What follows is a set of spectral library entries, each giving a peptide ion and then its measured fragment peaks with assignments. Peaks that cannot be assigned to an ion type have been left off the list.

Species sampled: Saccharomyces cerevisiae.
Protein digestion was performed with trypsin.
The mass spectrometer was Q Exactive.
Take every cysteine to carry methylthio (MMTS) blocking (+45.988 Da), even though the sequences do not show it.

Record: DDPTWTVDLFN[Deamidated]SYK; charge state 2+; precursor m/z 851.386
{120.0802, 2%} immonium F;{136.0757, 4%} immonium Y;{147.1126, 6%} y1;{159.0912, 17%} immonium W;{181.0967, 15%} internal PT-H2O;{199.1075, 27%} internal PT
{201.1236, 2%} internal TV;{203.0658, 3%} a2;{229.1179, 3%} internal DL;{231.0613, 6%} b2;{270.1245, 3%} internal TW-H2O;{288.1345, 5%} internal TW
{310.1773, 6%} y2;{314.1357, 2%} internal DPT;{316.1514, 4%} internal TVD;{328.1145, 7%} b3;{367.1769, 9%} internal PTW-H2O;{376.1877, 5%} internal DLF
{385.1883, 4%} internal PTW;{397.2092, 14%} y3;{486.2352, 4%} internal PTWT;{512.2363, 15%} y4;{597.2260, 10%} b5-H2O;{659.3039, 19%} y5
{736.3590, 12%} y12++;{772.3856, 24%} y6;{887.4149, 44%} y7;{986.4827, 43%} y8;{1087.5297, 100%} y9;{1273.6090, 56%} y10
Match confidence: 99%

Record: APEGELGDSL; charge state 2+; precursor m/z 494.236
{169.0968, 33%} b2;{201.1224, 25%} y2-H2O;{219.1337, 100%} y2;{327.1661, 18%} a4;{355.1601, 21%} b4;{373.1696, 22%} y4-H2O
{456.2095, 18%} a5;{484.2064, 78%} b5;{569.2923, 41%} a6;{597.2889, 55%} b6;{654.3189, 55%} b7;{769.3331, 90%} b8
{838.3605, 34%} b9-H2O
Match confidence: 99%